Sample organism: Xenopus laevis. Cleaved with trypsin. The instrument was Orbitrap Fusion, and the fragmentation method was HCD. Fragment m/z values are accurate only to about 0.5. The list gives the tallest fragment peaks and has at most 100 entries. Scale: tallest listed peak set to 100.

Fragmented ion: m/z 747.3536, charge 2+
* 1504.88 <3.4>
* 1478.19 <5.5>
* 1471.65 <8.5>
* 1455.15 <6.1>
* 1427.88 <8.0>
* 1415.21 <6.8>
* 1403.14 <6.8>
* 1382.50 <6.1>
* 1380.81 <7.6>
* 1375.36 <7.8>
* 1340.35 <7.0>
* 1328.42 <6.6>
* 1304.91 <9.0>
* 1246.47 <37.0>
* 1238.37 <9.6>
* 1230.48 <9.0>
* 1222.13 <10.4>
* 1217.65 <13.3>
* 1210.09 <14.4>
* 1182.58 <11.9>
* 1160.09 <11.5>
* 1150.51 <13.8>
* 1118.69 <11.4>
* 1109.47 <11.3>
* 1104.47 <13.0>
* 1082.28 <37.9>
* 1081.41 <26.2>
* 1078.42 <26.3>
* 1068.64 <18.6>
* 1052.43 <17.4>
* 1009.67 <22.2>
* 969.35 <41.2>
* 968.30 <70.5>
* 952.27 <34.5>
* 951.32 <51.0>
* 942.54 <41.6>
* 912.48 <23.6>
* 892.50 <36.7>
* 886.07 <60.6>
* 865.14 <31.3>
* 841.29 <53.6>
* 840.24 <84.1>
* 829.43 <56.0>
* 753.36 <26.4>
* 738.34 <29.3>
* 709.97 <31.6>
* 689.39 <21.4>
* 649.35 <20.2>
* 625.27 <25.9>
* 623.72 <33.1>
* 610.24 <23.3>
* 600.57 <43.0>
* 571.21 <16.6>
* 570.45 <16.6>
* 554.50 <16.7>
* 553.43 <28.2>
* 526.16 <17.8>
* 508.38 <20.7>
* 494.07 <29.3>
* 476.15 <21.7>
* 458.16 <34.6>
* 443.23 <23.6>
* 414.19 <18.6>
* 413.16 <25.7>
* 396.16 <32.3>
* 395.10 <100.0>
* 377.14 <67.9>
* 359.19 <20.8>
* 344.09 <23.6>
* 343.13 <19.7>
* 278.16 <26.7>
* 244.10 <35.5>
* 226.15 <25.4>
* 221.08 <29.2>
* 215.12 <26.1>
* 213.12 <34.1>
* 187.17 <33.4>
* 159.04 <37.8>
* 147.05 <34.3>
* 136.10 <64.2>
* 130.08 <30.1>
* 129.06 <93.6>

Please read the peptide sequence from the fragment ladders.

Precursor (2+) at m/z 747.3536: neutral mass 1492.693 Da.

From the C-terminus, the y series, with water plus one proton (19.018) as its origin:
y1 147.05: +128.03 = K/Q
y2 278.16: +131.11 = M
y4 494.07: +215.91 = a gap consistent with C + L/I, or D + T, or E + S
y5 625.27: +131.20 = M
y6 753.36: +128.09 = K/Q
y7 840.24: +86.88 = S
y8 968.30: +128.06 = K/Q
y9 1081.41: +113.11 = L/I
y10 1182.58: +101.17 = T
y12 1382.50: +199.92 = a gap consistent with A + E, or C + P, or L/I + S, or T + V
From: last y ion; to: whole peptide (MH+); difference: 111.20 = a gap of unknown composition

Beginning at a proton (1.007), read the b ions from the N-terminus:
b? 413.16: +412.15 = a gap of unknown composition
b? 526.16: +113.00 = L/I

Partial sequence: [111.20 Da][199.92 Da]TL(K/Q)S(K/Q)M[215.91 Da]M(K/Q). L = Leu or Ile.

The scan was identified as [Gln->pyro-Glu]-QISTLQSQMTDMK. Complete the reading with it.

The gap of 111.20 is [Gln->pyro-Glu]-Q, calculated 111.032.
The gap of 199.92 is IS, calculated 200.116.
The gap of 215.91 is TD, calculated 216.075.
Total: 1492.690 Da calculated, 1492.693 Da from the precursor.

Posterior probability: 99%
Fragment matches: 147.05 = y(1), 278.16 = y(2), 494.07 = y(4), 625.27 = y(5), 753.36 = y(6), 377.14 = y(6)²⁺, 840.24 = y(7), 968.30 = y(8), 1081.41 = y(9), 1182.58 = y(10), 1382.50 = y(12), 413.16 = b(4), 526.16 = b(5), 129.06 = y(1)-H2O, 395.10 = b(4)-H2O, 508.38 = b(5)-H2O, 738.34 = precursor-H2O²⁺, 396.16 = b(4)-H2O+i, 841.29 = y(7)+i, 969.35 = y(8)+i